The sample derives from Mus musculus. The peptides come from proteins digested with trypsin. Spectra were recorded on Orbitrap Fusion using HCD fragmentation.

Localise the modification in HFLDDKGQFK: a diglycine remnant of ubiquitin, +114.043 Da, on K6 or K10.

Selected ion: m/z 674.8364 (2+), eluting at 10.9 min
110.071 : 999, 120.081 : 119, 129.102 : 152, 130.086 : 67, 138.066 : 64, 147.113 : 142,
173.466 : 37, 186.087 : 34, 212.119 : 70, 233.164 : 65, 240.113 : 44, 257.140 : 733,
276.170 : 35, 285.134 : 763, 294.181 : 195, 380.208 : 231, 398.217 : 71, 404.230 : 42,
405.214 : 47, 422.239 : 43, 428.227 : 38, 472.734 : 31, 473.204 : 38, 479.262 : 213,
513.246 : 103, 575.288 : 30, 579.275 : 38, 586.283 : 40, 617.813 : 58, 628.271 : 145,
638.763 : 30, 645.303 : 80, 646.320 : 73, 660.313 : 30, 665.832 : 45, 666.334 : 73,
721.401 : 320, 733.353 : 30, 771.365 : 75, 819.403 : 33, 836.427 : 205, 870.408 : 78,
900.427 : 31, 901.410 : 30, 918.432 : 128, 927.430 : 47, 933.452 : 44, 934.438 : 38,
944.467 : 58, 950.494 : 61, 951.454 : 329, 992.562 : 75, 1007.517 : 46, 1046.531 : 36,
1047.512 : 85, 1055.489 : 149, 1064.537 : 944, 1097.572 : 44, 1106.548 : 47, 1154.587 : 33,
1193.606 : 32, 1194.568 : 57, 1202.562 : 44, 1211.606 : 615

The site that agrees with y2 at 294.181, y4 at 479.262 and b8 at 1055.489 is K6 and not K10. K6 carries the modification: HFLDDK[GG]GQFK.

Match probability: 99%
Fragment matches:
ion	m/z
y1	147.11
y2	294.18
y3	422.24
y4	479.26
y5	721.40
y6	836.43
y7	951.45
y8	1064.54
y9	1211.61
b2	285.13
b3	398.22
b4	513.25
b5	628.27
b6	870.41
b7	927.43
b8	1055.49
b9	1202.56
y1-H2O	129.10
y1-NH3	130.09
y2-H2O	276.17
y3-H2O	404.23
y3-NH3	405.21
y6-NH3	819.40
y8-H2O	1046.53
y8-NH3	1047.51
y9-H2O	1193.61
y9-NH3	1194.57
b3-H2O	380.21
a2	257.14
precursor-H2O²⁺	665.83
int GQ	186.09
int K[GG]GQ	428.23
int LDDK[GG]	586.28
imm(H)	110.07
imm(F)	120.08
precursor-H2O²⁺ iso1	666.33